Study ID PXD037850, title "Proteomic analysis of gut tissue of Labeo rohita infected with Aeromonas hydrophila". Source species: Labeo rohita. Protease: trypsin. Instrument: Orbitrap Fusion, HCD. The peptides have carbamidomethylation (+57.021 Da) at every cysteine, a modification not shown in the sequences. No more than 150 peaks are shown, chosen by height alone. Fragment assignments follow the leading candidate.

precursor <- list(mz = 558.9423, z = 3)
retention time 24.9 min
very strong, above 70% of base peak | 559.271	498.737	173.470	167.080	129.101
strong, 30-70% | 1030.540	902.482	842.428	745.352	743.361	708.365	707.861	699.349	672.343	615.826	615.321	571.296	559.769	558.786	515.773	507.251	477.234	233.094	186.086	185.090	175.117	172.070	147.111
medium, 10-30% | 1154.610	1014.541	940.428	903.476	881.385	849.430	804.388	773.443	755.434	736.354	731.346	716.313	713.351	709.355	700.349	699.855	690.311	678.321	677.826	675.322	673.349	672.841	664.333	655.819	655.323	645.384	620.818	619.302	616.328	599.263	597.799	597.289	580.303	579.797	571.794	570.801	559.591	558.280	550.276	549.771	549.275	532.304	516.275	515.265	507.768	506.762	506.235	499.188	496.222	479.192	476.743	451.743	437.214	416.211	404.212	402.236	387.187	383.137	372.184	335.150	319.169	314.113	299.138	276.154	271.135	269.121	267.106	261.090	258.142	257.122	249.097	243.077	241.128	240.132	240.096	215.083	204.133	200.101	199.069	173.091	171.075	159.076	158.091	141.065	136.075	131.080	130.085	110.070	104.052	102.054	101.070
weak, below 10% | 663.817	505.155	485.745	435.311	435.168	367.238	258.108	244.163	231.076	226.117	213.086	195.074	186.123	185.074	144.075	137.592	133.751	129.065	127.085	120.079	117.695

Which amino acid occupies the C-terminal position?
That is lysine (K).

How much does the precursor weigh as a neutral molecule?
By the relation M = (m/z − 1.00728) × 3, M is 1673.805 Da.

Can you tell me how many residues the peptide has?
14 residues long.

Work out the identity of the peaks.
* 101.070 = imm. Q
* 102.054 = a1
* 104.052 = imm. M
* 129.101 = y1-H2O
* 130.085 = y1-NH3
* 147.111 = y1
* 233.094 = a2
* 243.077 = b2-H2O
* 257.122 = internal-ANA
* 258.142 = y2-H2O
* 261.090 = b2
* 276.154 = y2
* 314.113 = b3-H2O
* 387.187 = y3-NH3
* 404.212 = y3
* 451.743 = y7 2+
* 499.188 = b5-H2O
* 506.762 = y8-H2O 2+
* 515.773 = y8 2+
* 516.275 = y8 2+ isotope
* 532.304 = y4
* 570.801 = y9-H2O 2+
* 571.296 = y9-NH3 2+
* 571.794 = y9-NH3 2+ isotope
* 579.797 = y9 2+
* 580.303 = y9 2+ isotope
* 615.321 = y10 2+
* 615.826 = y10 2+ isotope
* 616.328 = y10 2+ 2nd isotope
* 645.384 = y5
* 672.343 = y11 2+
* 672.841 = y11 2+ isotope
* 673.349 = y11 2+ 2nd isotope
* 699.349 = y12-NH3 2+
* 699.855 = y12-NH3 2+ isotope
* 707.861 = y12 2+
* 708.365 = y12 2+ isotope
* 755.434 = y6-H2O
* 773.443 = y6
* 902.482 = y7
* 1030.540 = y8

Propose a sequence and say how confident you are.
EMANAQQEQIKQEK, probability 99%

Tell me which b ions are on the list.
b2.

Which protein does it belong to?
Plectin isoform X1 (ROHU_037084, A0A498M5E1), residues 2325 to 2338.

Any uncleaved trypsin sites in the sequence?
Missed sites: 1, after K11.